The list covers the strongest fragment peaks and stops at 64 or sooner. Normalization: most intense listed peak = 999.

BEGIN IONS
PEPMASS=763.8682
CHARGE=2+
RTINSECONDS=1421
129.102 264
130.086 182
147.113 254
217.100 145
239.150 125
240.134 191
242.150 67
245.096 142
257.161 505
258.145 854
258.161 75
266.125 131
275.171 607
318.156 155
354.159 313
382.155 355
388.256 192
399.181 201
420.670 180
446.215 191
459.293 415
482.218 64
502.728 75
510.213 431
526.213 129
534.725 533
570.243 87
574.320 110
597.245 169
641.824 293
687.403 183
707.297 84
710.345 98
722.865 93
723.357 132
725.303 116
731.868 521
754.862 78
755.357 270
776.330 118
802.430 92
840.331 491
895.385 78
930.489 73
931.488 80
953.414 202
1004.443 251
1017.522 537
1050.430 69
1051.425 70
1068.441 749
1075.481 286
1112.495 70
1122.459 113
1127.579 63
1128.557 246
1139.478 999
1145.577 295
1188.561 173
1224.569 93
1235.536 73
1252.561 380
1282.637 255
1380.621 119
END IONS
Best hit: [Delta:H(2)C(2)]-M[Oxidation]AHQSQDLDAIQK
Confidence in the match: 75%
Not ruled out: none of these [25%]
Labelled peaks: 1139.478 (b10); 258.145 (y2-NH3); 1068.441 (b9); 275.171 (y2); 1017.522 (y9); 534.725 (b9 2+); 731.868 (parent-CH4SO 2+); 257.161 (y2-H2O); 840.331 (b7); 510.213 (b4); 459.293 (y4); 1252.561 (b11); 382.155 (b3); 354.159 (a3); 1145.577 (y10); 641.824 (y11 2+); 1075.481 (b10-CH4SO); 755.357 (parent-NH3 2+); 129.102 (y1-H2O); 1282.637 (y11); 147.113 (y1); 1004.443 (b9-CH4SO); 1128.557 (y10-NH3); 953.414 (b8); 388.256 (y3); 446.215 (b4-CH4SO); 687.403 (y6); 130.086 (y1-NH3); 420.670 (b7 2+); 1188.561 (b11-CH4SO); 597.245 (b5); 318.156 (b3-CH4SO); 217.100 (a2); 245.096 (b2); 266.125 (int. HQ); 526.213 (b9-NH3 2+); 1380.621 (b12); 776.330 (b7-CH4SO); 725.303 (b6); 1122.459 (b10-NH3); 574.320 (y5); 1224.569 (a11); 802.430 (y7); 570.243 (b10 2+); 707.297 (b6-H2O); 931.488 (y8 isotope); 754.862 (parent-H2O 2+); 930.489 (y8); 1235.536 (b11-NH3); 1051.425 (b9-H2O isotope); 1050.430 (b9-H2O); 242.150 (int. IQ); 482.218 (a4); 1127.579 (y10-H2O)

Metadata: The biological source of the sample is Flavobacterium johnsoniae UW101. Experimental condition: strain: UW101; extract: SDS-PAGE gel bands, trypsin digest. For digestion, trypsin was used. Instrument: Orbitrap Fusion Lumos.